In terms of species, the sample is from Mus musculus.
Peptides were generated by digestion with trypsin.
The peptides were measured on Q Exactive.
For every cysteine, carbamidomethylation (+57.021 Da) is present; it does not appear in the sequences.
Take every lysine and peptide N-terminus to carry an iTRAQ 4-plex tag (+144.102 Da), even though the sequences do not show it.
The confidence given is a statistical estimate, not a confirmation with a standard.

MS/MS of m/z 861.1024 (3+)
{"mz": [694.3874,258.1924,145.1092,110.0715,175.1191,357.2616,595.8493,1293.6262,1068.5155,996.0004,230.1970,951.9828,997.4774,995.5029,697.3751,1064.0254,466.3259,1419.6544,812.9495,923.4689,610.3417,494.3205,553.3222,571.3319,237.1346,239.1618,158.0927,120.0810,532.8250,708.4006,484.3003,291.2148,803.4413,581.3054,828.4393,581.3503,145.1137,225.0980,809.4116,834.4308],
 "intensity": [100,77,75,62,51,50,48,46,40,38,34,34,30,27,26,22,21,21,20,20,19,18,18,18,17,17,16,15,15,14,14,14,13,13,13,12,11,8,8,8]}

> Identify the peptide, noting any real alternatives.
LVHSGPGKGS(ph)PQAGMDLSFATR
Reliability: very strong, 99%

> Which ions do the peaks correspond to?
y6: 694.3874
b1: 258.1924
whole tag: 145.1092
imm H: 110.0715
y1: 175.1191
b2: 357.2616
b10-H3PO4++: 595.8493
y12: 1293.6262
y10: 1068.5155
y19-H3PO4++ iso1: 996.0004
a1: 230.1970
y18-H3PO4++: 951.9828
y9: 997.4774
y19-H3PO4++: 995.5029
y20-H3PO4++: 1064.0254
a3: 466.3259
y14-H3PO4: 1419.6544
y17-H3PO4++: 923.4689
b3: 494.3205
int VH: 237.1346
y1-NH3: 158.0927
imm F: 120.0810
b8++: 532.8250
b12-H3PO4++: 708.4006
int GPGK: 484.3003
y5: 581.3054
precursor-H3PO4+++: 828.4393
b4: 581.3503
int HS: 225.0980
y7: 809.4116

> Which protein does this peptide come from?
Beta-1-syntrophin (Sntb1, Q99L88), residues 379 to 400.

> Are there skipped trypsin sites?
It contains 1, located after K8.

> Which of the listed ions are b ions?
b1, b2, b3, b4 and b8.

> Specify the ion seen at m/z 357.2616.
The ion at m/z 357.2616 is b2, corresponding to the first 2 residues (LV), charge 1+.